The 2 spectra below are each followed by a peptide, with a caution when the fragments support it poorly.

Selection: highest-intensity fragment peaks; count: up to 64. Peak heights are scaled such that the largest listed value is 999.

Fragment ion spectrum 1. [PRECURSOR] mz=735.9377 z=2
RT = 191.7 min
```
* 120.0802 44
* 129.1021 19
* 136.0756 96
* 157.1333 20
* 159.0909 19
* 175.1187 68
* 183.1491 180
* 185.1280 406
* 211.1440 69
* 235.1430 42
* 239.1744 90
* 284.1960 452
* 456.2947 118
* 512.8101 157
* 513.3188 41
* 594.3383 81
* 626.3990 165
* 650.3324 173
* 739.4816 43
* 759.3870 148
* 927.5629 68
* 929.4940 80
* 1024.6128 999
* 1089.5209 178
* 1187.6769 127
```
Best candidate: LAVYPSTLGLPALR - 50%; or LAVYPSTIGLPALR - 50%
Interpreted peaks for the first candidate: 175.1187: y1 +R; 456.2947: y4 +PAL; 626.3990: y6 +GL; 739.4816: y7 +L; 927.5629: y9 +ST; 1024.6128: y10 +P; 512.8101: y10^2+; 1187.6769: y11 +Y; 594.3383: y11^2+; 185.1280: b2 +LA; 284.1960: b3 +V; 157.1333: a2; 183.1491: int LP-28; 211.1440: int LP; 136.0756: imm(Y)

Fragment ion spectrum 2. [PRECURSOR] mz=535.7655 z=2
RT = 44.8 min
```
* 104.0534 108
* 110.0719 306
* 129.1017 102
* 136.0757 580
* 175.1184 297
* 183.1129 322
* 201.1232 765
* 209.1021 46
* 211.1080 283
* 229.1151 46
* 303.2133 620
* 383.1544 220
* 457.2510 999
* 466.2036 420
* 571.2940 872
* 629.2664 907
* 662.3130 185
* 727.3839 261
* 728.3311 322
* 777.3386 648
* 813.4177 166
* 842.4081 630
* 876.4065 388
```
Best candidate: EVDGVNPGAGR - 99%
Interpreted peaks: 175.1184: y1 +R; 457.2510: y5; 571.2940: y6 +N; 727.3839: y8 +GV; 842.4081: y9 +D; 229.1151: b2 +EV; 211.1080: b2-18; 383.1544: b4-18; 201.1232: a2
Probably co-isolated: HAEGAYVVDEDDKR (3+), giving 209.1021: b2; 303.2133: y2; 466.2036: b5; 629.2664: b6; 662.3130: y5; 728.3311: b7; 777.3386: y6; 876.4065: y7

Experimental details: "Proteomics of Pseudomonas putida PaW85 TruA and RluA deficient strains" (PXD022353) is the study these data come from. The sample comes from Pseudomonas putida KT2440. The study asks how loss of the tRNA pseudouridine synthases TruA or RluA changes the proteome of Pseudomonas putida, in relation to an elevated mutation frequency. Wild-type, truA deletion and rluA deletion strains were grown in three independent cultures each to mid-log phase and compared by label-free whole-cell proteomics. Sample conditions: strain: PaW85 (KT2440 isogenic); material: whole cells; genotype: truA deletion; medium: M9 glucose + casamino acids; time: mid-log phase. The protease here was trypsin. Instrument: LTQ Orbitrap XL.